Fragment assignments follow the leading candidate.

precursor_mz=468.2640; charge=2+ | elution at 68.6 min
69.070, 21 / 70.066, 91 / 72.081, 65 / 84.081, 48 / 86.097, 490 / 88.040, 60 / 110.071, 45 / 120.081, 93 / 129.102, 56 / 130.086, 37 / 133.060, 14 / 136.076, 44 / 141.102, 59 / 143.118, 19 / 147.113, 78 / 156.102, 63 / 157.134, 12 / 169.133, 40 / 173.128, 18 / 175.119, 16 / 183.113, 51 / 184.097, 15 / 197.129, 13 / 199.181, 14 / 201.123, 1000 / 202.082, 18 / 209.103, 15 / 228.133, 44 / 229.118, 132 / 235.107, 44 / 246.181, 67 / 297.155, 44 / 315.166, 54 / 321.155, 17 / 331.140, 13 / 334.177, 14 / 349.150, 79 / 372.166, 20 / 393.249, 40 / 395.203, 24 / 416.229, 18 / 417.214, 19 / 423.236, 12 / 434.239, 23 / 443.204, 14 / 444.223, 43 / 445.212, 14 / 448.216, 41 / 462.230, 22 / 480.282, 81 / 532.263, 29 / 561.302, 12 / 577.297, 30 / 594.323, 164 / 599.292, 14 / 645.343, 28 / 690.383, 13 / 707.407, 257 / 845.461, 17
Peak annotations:
147.11  y1
246.18  y2
393.25  y3
480.28  y4
594.32  y5
707.41  y6
229.12  b2
129.10  y1-H2O
130.09  y1-NH3
577.30  y5-NH3
690.38  y6-NH3
88.04  a1
201.12  a2
202.08  internal-NS
228.13  internal-IN
297.16  internal-INS-H2O
315.17  internal-INS
331.14  internal-NSF-H2O
334.18  internal-SFV
349.15  internal-NSF
448.22  internal-NSFV
72.08  V immonium
84.08  K-NH3 immonium
86.10  L/I immonium
120.08  F immonium
Possible identities:
* DIINSFVK, secure, 99%
Modified residues: none; Elemental formula: C43H70N10O13; Calculated monoisotopic mass: 934.5124 Da; Share of listed intensity explained: 77%; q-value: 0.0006; Organism: Streptococcus mutans; Observed mass: 934.513 Da
Another precursor seems to contribute: YAHAVGLDPVSIIHGYR/4 at m/z 467.75, with y1 175.12, b2 235.11, b3 372.17, y3 395.20, b4 443.20, y4 532.26, b6 599.29, y5 645.34, y7 845.46

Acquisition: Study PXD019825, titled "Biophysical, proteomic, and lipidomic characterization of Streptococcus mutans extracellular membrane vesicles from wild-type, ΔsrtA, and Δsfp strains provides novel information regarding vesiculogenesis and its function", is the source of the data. Material from Streptococcus mutans serotype C was analysed. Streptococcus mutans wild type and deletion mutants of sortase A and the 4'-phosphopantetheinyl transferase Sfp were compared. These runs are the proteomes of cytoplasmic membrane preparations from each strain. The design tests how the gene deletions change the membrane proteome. Digested with trypsin. Measurements were performed with Q Exactive HF as the instrument.